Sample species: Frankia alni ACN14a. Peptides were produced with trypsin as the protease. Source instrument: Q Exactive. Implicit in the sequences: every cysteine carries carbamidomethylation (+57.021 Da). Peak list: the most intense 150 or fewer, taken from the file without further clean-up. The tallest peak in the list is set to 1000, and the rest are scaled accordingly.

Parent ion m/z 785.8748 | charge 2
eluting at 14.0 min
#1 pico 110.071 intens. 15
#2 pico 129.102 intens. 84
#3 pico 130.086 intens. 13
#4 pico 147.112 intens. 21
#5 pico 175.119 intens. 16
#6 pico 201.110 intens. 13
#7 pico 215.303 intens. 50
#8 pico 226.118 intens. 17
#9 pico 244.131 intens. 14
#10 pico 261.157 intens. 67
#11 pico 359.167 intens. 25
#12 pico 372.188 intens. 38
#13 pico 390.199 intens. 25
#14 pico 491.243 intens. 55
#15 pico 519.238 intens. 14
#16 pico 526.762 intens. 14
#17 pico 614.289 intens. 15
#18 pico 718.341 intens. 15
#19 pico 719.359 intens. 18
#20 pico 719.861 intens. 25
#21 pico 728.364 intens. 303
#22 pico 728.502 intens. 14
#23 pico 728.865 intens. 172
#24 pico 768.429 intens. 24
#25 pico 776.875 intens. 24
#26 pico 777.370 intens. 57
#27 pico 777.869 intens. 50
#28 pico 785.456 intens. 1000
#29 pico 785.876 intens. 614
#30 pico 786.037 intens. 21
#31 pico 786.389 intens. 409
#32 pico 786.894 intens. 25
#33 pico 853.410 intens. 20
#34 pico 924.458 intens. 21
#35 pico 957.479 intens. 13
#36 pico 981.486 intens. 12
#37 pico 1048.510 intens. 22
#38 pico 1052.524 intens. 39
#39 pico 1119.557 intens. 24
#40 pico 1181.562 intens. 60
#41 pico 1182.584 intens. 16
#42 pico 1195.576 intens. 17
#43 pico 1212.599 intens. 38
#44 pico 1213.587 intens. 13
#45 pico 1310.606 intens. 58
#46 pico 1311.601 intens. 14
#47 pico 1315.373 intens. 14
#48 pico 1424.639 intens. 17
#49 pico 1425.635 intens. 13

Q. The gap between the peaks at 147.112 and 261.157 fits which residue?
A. Spacing 114.045 -> asparagine (N), residue mass 114.043.

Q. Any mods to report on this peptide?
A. Modifications to report: none.

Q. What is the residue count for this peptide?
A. Length: 16 residues.

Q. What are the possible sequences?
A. DSRPASPAAAGAEENK (99%)

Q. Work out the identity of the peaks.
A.
785.876 → parent++
728.364 → y15++
728.865 → y15++ iso1
129.102 → y1-H2O+
261.157 → y2+
1181.562 → b13+
1310.606 → b14+
777.370 → parent-NH3++
491.243 → b11++
777.869 → parent-NH3++ iso1
1052.524 → b12+
1212.599 → y13+
372.188 → y3-H2O+
359.167 → b3+
719.861 → y15-NH3++
390.199 → y3+
776.875 → parent-H2O++
147.112 → y1+
924.458 → b10+
853.410 → b9+
719.359 → y15-H2O++
1195.576 → y13-NH3+
1424.639 → b15+
718.341 → y7+
614.289 → b6+
519.238 → y4+
244.131 → y2-NH3+
526.762 → b12++
1311.601 → b14+ iso1
1425.635 → b15+ iso1
130.086 → y1-NH3+
957.479 → y10+
981.486 → b11+

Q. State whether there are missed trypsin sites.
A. The peptide contains none.

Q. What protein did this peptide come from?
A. Large ribosomal subunit protein uL4 (rplD, Q0RRS0), residues 221 to 236.

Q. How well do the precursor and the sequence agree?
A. The mass error is -2.1 ppm, as the calculated m/z is 785.8764.